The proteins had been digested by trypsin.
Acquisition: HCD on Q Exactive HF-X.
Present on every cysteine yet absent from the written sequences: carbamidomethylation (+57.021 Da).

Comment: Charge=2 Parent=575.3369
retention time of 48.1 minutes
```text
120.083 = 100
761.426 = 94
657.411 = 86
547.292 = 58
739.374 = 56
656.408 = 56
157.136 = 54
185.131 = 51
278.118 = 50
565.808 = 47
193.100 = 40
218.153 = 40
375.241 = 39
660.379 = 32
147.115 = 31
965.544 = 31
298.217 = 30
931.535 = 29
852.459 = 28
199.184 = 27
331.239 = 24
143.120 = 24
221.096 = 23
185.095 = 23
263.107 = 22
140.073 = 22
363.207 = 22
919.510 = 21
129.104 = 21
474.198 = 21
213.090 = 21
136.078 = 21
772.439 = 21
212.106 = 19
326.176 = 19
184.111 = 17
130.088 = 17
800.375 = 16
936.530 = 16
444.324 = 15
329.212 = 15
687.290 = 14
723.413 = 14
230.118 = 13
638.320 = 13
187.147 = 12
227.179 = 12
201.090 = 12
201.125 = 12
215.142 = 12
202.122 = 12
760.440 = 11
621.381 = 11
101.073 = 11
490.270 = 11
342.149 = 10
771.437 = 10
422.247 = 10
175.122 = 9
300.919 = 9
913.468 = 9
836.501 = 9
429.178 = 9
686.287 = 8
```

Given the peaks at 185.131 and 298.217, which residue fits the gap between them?
The observed gap, 113.086, agrees with the residue mass of leucine or isoleucine (L/I), 113.084.

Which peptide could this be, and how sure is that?
AILITSEGAFK, secure

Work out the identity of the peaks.
imm F (120.08), y1-H2O (129.10), y1-NH3 (130.09), y1 (147.12), a2 (157.14), b2 (185.13), b3 (298.22), y4 (422.25), y6 (638.32), y7 (739.37), y8 (852.46), y9 (965.54)
Likely also present: QTFDPDILAK/2 at m/z 574.31, with y2 (218.15), b2 (230.12), y3 (331.24), y4 (444.32), y6 (656.41), y7 (771.44)